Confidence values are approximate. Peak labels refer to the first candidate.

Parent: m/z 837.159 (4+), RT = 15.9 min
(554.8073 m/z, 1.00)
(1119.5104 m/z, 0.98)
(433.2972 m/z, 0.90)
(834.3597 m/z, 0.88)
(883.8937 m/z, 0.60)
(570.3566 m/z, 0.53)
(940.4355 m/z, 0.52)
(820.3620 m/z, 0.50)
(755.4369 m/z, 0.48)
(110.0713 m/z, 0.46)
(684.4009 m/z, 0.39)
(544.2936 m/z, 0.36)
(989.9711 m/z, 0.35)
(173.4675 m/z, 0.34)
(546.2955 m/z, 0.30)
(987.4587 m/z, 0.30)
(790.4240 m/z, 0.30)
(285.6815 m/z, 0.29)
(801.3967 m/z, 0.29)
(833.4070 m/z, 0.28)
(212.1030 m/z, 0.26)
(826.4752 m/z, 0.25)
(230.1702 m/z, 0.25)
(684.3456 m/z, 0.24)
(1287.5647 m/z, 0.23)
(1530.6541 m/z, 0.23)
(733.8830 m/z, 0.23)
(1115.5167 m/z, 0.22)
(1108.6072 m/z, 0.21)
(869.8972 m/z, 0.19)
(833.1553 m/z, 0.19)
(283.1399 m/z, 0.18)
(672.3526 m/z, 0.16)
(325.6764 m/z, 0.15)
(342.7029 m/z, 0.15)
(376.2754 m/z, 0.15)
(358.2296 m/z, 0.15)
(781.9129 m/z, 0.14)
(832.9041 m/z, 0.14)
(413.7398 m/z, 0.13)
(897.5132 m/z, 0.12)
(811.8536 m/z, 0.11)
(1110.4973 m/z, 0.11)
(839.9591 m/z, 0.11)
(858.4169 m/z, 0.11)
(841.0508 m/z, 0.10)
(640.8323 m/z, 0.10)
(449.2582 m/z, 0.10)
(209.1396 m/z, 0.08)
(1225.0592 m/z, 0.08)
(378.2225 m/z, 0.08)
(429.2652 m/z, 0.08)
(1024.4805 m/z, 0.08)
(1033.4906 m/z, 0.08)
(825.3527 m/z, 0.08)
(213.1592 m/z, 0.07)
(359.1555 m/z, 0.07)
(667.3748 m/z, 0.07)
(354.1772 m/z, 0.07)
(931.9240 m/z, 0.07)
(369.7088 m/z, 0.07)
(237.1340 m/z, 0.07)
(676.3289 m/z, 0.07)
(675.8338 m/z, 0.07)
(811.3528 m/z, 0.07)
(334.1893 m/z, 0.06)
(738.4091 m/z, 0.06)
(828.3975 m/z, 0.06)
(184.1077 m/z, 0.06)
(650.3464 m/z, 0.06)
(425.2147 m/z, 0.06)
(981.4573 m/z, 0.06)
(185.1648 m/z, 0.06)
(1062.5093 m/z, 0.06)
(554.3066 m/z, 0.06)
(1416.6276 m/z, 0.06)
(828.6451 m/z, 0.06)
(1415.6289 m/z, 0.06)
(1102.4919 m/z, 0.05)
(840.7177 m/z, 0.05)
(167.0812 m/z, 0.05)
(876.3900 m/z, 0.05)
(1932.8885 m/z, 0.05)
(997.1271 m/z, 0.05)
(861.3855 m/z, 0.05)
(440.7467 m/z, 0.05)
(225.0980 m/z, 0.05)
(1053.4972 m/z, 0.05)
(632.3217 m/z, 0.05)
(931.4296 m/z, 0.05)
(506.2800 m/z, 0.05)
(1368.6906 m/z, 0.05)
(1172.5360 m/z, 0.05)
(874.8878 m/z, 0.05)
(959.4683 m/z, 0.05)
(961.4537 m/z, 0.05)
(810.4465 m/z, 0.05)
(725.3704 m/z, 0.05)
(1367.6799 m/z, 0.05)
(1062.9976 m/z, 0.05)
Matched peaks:
554.8073 → y9^2
1119.5104 → b19^2
433.2972 → y2
834.3597 → b13^2
883.8937 → b14^2
570.3566 → y3
940.4355 → b15^2
755.4369 → y5
110.0713 → immonium H
684.4009 → y4
544.2936 → b3
989.9711 → b16^2
546.2955 → y9-NH3^2
987.4587 → b7
790.4240 → y14^2
285.6815 → y3^2
801.3967 → b5
833.4070 → prec-NH3^4 13C2
212.1030 → internal PN
826.4752 → y6
230.1702 → tag ion
684.3456 → y12^2
1287.5647 → b10
1530.6541 → b12
733.8830 → y13^2
1115.5167 → b8
1108.6072 → y9
833.1553 → prec-NH3^4 13C
283.1399 → internal PNA
672.3526 → b4
342.7029 → y4^2
376.2754 → y1
358.2296 → b1
781.9129 → y14-NH3^2
832.9041 → prec-NH3^4
413.7398 → y6^2
897.5132 → y7
1110.4973 → b19-H2O^2
839.9591 → y15^2
858.4169 → b6
640.8323 → y11^2
449.2582 → y7^2
209.1396 → internal HV-CO
1225.0592 → b21^2
378.2225 → y5^2
429.2652 → b2
1024.4805 → b17-H2O^2
1033.4906 → b17^2
825.3527 → b13-H2O^2
213.1592 → internal VI
359.1555 → internal VSGD
667.3748 → y4-NH3
354.1772 → internal PNAA
931.9240 → b15-NH3^2
369.7088 → y5-NH3^2
237.1340 → internal HV
675.8338 → y12-NH3^2
334.1893 → y4-NH3^2
738.4091 → y5-NH3
184.1077 → internal PN-CO
425.2147 → internal PNAAA
981.4573 → b16-NH3^2
185.1648 → internal VI-CO
1416.6276 → b11 13C
1415.6289 → b11
440.7467 → y7-NH3^2
632.3217 → y11-NH3^2
931.4296 → b15-H2O^2
506.2800 → y8^2
1368.6906 → y12 13C
1172.5360 → b9
874.8878 → b14-H2O^2
959.4683 → a7
725.3704 → y19^3
1367.6799 → y12
Top hit: (+229.16)-QADQEGEQGDQDHVIVSGDPNAAANHGK(+229.16)
Confidence: 99%
Elemental formula: C132[13C]8H219N41[15N]2O52
Monoisotopic mass: 3344.6023 Da
Share of listed intensity explained: 86%
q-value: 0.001
From protein: Uncharacterized protein (CTHT_0069410, G0SHB3)
Measured neutral mass: 3344.607 Da

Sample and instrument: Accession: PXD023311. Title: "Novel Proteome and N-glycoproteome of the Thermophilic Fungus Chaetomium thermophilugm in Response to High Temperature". The sample comes from Thermochaetoides thermophila. Recorded for this sample: strain: CGMCC 3.17990; material: mycelium; medium: CCM medium; time: 3 days growth; temperature: 30, 50 and 55 °C mixed in one TMT set; fraction: 2. Digested with trypsin. Precursors were fragmented using HCD; instrument: Q Exactive Plus.